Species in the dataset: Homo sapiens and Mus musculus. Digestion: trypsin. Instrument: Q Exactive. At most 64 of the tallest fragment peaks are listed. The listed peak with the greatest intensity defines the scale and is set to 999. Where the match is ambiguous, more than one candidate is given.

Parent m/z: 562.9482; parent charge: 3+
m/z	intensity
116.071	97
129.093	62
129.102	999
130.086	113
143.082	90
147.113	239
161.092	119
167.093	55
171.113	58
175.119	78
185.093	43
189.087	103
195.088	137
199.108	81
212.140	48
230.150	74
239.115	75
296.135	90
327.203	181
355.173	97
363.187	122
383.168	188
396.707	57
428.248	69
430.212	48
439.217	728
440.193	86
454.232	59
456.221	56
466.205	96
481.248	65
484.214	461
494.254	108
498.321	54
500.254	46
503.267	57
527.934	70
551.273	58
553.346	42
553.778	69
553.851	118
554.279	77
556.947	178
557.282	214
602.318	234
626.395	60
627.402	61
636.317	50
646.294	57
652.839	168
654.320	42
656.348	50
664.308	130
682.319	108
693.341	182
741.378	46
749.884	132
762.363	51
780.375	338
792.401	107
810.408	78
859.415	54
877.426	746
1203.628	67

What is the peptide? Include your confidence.
STGHTPTKPSGSSVSEK (very strong)

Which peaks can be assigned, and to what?
y1+ at 147.113 | y3+ at 363.187 | y6+ at 636.317 | y7+ at 693.341 | y8+ at 780.375 | y9+ at 877.426 | y9++ at 439.217 | y10++ at 503.267 | y12+ at 1203.628 | y12++ at 602.318 | y13++ at 652.839 | y14+++ at 481.248 | y15++ at 749.884 | y15+++ at 500.254 | b2+ at 189.087 | b4+ at 383.168 | b5+ at 484.214 | b7+ at 682.319 | b8+ at 810.408 | b9++ at 454.232 | y1-H2O+ at 129.102 | y1-NH3+ at 130.086 | y8-H2O+ at 762.363 | y9-H2O+ at 859.415 | y9-H2O++ at 430.212 | y10-H2O++ at 494.254 | b5-H2O+ at 466.205 | b7-H2O+ at 664.308 | b8-H2O+ at 792.401 | b8-H2O++ at 396.707 | b14-NH3++ at 654.320 | a2+ at 161.092 | a4+ at 355.173 | a5+ at 456.221 | precursor-H2O+++ at 556.947 | GH-CO internal at 167.093 | TP-CO internal at 171.113 | PS internal at 185.093 | GH internal at 195.088 | TP internal at 199.108 | TK-H2O internal at 212.140 | TK internal at 230.150 | HT internal at 239.115 | TGH internal at 296.135 | PTK internal at 327.203 | TPTK internal at 428.248 | precursor-H2O+++ isotope at 557.282